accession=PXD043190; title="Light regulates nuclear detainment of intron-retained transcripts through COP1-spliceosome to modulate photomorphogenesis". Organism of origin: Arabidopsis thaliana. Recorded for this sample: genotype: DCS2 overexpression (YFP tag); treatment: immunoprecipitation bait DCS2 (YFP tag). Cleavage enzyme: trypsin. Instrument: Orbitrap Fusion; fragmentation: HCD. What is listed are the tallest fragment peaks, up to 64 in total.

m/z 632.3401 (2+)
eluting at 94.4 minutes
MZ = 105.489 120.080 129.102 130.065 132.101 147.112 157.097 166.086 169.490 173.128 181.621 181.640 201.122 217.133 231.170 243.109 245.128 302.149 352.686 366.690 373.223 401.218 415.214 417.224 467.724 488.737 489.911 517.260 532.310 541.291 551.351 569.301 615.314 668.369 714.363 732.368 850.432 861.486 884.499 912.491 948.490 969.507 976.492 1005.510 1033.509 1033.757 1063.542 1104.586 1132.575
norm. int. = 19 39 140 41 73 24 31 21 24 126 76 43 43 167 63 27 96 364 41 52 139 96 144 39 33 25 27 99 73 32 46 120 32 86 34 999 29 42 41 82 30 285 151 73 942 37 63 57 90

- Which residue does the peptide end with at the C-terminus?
  It is leucine or isoleucine (L/I).

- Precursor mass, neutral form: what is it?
  Using (m/z − 1.00728) × 2, the mass is 1262.666 Da.

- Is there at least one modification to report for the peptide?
  Yes, namely oxidation on M3.

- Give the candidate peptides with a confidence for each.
  1. RLM[Oxidation]TDVPFGVL | high, 99%

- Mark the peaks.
  120.08 [Imm-F]; 129.10 [int. GV-CO]; 132.10 [y1]; 157.10 [int. GV]; 217.13 [int. PF-CO]; 231.17 [y2]; 245.13 [int. PF]; 302.15 [int. PFG]; 366.69 [b6(2+)]; 401.22 [int. VPFG]; 415.21 [b7(2+)]; 417.22 [b3]; 517.26 [b9(2+)]; 532.31 [y5]; 569.30 [b5-CH4SO]; 668.37 [b6-CH4SO]; 714.36 [b6-H2O]; 732.37 [b6]; 912.49 [b8-CH4SO]; 948.49 [a8]; 969.51 [b9-CH4SO]; 976.49 [b8]; 1005.51 [a9]; 1033.51 [b9]; 1104.59 [a10]; 1132.58 [b10]